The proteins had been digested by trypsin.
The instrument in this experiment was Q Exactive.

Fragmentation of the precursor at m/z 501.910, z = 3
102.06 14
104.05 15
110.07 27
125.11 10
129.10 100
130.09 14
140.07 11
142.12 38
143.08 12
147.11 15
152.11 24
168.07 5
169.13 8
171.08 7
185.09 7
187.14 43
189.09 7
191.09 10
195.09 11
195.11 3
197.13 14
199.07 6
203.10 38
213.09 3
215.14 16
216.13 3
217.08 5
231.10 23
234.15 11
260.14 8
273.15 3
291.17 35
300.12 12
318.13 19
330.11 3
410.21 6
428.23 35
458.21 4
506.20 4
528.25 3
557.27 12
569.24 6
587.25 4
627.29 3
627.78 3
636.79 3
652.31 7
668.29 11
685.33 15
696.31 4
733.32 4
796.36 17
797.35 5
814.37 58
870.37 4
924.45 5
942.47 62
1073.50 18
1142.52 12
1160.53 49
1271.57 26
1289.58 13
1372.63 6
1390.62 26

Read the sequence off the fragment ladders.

Charge 3+ and m/z 501.910 put the neutral mass of the precursor at 1502.708 Da.

Series: y; read from: C-terminus; start: water plus a proton (19.018):
y1 147.11: +128.09 = K
y2 234.15: +87.04 = S
y3 291.17: +57.02 = G
y4 428.23: +137.06 = H
y5 557.27: +129.04 = E
y6 685.33: +128.06 = Q
y7 814.37: +129.04 = E
y8 942.47: +128.10 = K
y9 1073.50: +131.03 = M
y10 1160.53: +87.03 = S
y11 1289.58: +129.05 = E
y12 1390.62: +101.04 = T
Remainder from the last y ion to MH+: 113.10 = L/I

The matched peptide is LTESMKEQEHGSK, calculated mass 1502.704 Da. The masses do not tell L from I, so that choice is not read from the ladders.

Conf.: firm, 99%
Ion assignments: y1 = 147.11; y2 = 234.15; y3 = 291.17; y4 = 428.23; y5 = 557.27; y6 = 685.33; y7 = 814.37; y8 = 942.47; y9 = 1073.50; y10 = 1160.53; y11 = 1289.58; y12 = 1390.62; b2 = 215.14; y1-H2O = 129.10; y1-NH3 = 130.09; y2-H2O = 216.13; y3-H2O = 273.15; y4-H2O = 410.21; y6-NH3 = 668.29; y7-H2O = 796.36; y7-NH3 = 797.35; y8-H2O = 924.45; y9-H2O 2+ = 528.25; y10-H2O = 1142.52; y11-H2O = 1271.57; y11-NH3 2+ = 636.79; y12-H2O = 1372.63; b2-H2O = 197.13; b11-NH3 2+ = 627.29; a2 = 187.14; int ES-CO = 189.09; int HG = 195.09; int ES-H2O = 199.07; int TE-CO = 203.10; int TE-H2O = 213.09; int ES = 217.08; int TE = 231.10; int MK = 260.14; int TES-H2O = 300.12; int TES = 318.13; imm E = 102.06; imm M = 104.05; imm H = 110.07